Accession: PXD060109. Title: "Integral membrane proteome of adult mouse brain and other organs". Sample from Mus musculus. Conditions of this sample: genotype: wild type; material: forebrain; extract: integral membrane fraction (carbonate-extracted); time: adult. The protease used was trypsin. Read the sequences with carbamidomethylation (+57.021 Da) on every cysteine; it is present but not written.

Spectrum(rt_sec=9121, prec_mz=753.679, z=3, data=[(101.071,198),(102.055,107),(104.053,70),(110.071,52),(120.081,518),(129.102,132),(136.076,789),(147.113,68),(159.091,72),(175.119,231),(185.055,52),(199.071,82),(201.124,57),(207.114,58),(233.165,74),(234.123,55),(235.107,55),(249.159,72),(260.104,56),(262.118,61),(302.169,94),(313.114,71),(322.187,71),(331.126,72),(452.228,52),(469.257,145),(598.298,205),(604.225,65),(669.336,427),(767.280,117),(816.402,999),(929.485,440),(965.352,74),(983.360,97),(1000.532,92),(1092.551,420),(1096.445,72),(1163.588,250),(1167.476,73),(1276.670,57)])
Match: DSQSDAYSEIAYLFAEFFR - 0.99
Modifications: none
Matched intensity: 85%
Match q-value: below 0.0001
Taxon: Mus musculus
Neutral mass: 2258.015 Da
Order taken from the database: D1-Q3, S4-A6, S8-E9
Ions assigned: [(175.119, "y(1)"), (322.187, "y(2)"), (469.257, "y(3)"), (598.298, "y(4)"), (669.336, "y(5)"), (816.402, "y(6)"), (929.485, "y(7)"), (1092.551, "y(8)"), (1163.588, "y(9)"), (1276.670, "y(10)"), (331.126, "b(3)"), (604.225, "b(6)"), (767.280, "b(7)"), (983.360, "b(9)"), (1096.445, "b(10)"), (1167.476, "b(11)"), (452.228, "y(3)-NH3"), (185.055, "b(2)-H2O"), (313.114, "b(3)-H2O"), (965.352, "b(9)-H2O"), (207.114, "internal-AY-CO"), (235.107, "internal-AY"), (101.071, "imm(Q)"), (102.055, "imm(E)"), (120.081, "imm(F)"), (136.076, "imm(Y)")]